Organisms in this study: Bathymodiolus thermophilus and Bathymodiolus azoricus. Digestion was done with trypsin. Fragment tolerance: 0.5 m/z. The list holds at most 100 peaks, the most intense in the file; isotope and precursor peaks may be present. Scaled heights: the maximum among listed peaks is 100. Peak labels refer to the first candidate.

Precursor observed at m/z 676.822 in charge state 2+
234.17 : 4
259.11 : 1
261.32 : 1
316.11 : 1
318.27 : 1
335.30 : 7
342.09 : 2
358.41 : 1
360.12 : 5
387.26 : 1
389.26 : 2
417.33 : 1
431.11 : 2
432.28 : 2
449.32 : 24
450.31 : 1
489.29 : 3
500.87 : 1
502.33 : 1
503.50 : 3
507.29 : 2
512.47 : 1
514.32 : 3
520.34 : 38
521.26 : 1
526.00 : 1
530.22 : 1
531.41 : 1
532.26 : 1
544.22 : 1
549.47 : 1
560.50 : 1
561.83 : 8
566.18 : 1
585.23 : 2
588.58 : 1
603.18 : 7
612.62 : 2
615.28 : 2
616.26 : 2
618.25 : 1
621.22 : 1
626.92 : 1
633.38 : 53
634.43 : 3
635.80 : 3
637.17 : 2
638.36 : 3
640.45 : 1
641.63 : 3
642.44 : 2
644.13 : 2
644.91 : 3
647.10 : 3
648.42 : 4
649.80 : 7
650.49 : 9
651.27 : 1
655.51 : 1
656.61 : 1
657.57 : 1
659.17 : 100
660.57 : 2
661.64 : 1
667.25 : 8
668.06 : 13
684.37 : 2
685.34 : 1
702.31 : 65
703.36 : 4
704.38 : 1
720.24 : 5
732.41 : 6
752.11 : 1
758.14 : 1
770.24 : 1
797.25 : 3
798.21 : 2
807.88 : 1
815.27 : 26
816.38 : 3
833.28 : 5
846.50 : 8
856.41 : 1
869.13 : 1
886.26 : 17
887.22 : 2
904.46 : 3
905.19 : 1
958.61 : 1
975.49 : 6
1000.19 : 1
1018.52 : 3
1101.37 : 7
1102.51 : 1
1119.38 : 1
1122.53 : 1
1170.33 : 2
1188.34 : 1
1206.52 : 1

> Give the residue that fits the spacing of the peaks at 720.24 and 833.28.
Taking the difference yields 113.04, in agreement with leucine or isoleucine (L/I), residue mass 113.08.

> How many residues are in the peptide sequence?
It has 12 residues.

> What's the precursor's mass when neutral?
1351.629 Da. Working: subtract the proton mass 1.00728 from the m/z, then multiply by 2.

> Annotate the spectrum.
234.17,y2+ +SK
335.30,y3+ +T
449.32,y4+ +N
520.34,y5+ +A
633.38,y6+ +L
732.41,y7+ +V
846.50,y8+ +N
975.49,y9+ +E
561.83,y10++ +M[Oxidation]
720.24,b6+
833.28,b7+ +L
904.46,b8+ +A
1018.52,b9+ +N
432.28,y4-NH3+
615.28,y6-H2O+
360.12,b3-H2O+
489.29,b4-H2O+
603.18,b5-H2O+
702.31,b6-H2O+
815.27,b7-H2O+
668.06,precursor-H2O++
450.31,y4+ 13C
521.26,y5+ 13C
634.43,y6+ 13C

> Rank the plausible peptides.
ETM[Oxidation]ENVLANTSK
Posterior probability: 99%
Competing matches: none close

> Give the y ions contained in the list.
y2, y3, y4, y5, y6, y7, y8, y9 and y10.

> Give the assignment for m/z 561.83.
The ion y10++ gives the peak at m/z 561.83; it corresponds to the last 10 residues (MENVLANTSK), charge 2+.